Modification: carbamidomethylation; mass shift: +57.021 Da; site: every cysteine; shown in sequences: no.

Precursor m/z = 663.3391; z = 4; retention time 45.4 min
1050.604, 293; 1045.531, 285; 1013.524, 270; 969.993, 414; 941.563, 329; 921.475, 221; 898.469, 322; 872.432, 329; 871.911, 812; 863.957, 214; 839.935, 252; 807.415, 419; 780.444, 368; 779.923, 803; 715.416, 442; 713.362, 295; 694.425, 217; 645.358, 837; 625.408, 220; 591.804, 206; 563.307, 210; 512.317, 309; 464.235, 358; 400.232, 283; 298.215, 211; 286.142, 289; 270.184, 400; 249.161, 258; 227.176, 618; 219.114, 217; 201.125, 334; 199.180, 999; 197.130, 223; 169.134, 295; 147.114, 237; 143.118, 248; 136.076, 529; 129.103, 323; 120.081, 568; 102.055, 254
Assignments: 464.24 y4; 563.31 y5; 898.47 y8; 1045.53 y9; 591.80 y10^2+; 713.36 y13^2+; 807.42 y15^2+; 871.91 y16^2+; 921.48 y17^2+; 969.99 y18^2+; 227.18 b2; 298.22 b3; 512.32 b5; 625.41 b6; 694.43 b7-H2O; 199.18 a2; 286.14 internal AVD; 102.06 immonium E; 120.08 immonium F; 136.08 immonium Y
Peptide candidates:
1. LIAVDISPVESTGVSHFATYVAAM(ox)R | 90%
Molecular formula: C118H188N30O37S
Theoretical neutral mass: 2649.3472 Da
Precursor mass error: -7.5 ppm
Bond coverage: 14 of 24
Protein: sn-1-specific diacylglycerol lipase ABHD11 (ABHD11, Q8NFV4)
Organism: Homo sapiens

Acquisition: Sample source (organism): Homo sapiens. Cleavage enzyme: trypsin. Fragmented using HCD.